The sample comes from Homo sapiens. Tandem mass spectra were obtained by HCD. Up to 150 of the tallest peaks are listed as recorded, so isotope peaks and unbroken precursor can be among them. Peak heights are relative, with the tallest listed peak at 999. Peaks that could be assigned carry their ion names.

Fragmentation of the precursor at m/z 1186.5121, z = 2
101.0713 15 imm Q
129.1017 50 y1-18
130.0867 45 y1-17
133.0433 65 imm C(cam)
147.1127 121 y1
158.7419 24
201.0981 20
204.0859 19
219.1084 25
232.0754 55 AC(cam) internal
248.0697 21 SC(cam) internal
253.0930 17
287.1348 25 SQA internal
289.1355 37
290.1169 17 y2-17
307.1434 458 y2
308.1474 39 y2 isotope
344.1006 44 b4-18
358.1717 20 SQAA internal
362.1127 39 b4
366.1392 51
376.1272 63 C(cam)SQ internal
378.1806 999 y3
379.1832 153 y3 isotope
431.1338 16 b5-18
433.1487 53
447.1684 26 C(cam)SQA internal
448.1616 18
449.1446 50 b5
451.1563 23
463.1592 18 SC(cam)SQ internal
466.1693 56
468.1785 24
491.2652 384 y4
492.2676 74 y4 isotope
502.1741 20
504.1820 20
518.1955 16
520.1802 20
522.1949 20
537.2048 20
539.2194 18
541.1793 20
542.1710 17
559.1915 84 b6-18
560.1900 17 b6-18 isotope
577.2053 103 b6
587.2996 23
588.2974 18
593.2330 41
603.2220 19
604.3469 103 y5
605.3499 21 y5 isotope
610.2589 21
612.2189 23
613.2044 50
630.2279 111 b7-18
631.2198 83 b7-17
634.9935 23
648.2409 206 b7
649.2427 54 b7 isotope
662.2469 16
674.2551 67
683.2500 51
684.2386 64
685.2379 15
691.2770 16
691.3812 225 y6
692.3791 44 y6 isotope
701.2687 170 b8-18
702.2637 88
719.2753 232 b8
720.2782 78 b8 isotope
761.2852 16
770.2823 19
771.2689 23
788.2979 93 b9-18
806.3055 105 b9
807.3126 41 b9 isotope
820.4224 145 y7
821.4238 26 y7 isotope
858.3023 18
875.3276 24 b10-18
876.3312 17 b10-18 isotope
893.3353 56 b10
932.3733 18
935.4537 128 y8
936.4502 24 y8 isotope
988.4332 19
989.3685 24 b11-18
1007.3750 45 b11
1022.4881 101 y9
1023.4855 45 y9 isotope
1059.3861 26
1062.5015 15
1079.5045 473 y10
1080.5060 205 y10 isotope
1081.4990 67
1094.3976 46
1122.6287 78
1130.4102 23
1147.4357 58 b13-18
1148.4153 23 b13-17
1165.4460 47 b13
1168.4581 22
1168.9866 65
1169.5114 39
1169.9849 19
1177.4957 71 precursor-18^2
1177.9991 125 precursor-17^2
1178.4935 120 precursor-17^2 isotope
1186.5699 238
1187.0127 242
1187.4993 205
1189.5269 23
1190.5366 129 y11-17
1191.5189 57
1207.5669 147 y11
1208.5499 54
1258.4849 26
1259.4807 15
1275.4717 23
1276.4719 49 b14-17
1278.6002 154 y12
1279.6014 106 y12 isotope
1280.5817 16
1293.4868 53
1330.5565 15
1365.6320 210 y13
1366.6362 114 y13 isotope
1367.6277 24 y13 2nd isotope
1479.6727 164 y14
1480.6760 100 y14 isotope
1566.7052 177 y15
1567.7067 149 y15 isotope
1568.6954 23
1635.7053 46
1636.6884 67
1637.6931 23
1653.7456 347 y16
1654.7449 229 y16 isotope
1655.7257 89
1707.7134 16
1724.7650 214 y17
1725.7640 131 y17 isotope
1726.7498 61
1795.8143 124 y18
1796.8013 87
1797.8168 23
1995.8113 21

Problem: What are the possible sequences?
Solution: GGSC(cam)SQAASSNSAQGSDESLIAC(cam)K
Conf.: 0.99

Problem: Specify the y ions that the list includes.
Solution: y1, y2, y3, y4, y5, y6, y7, y8, y9, y10, y11, y12, y13, y14, y15, y16, y17 and y18.

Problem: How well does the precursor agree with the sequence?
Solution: The expected m/z is 1186.5081, making the error +3.4 ppm.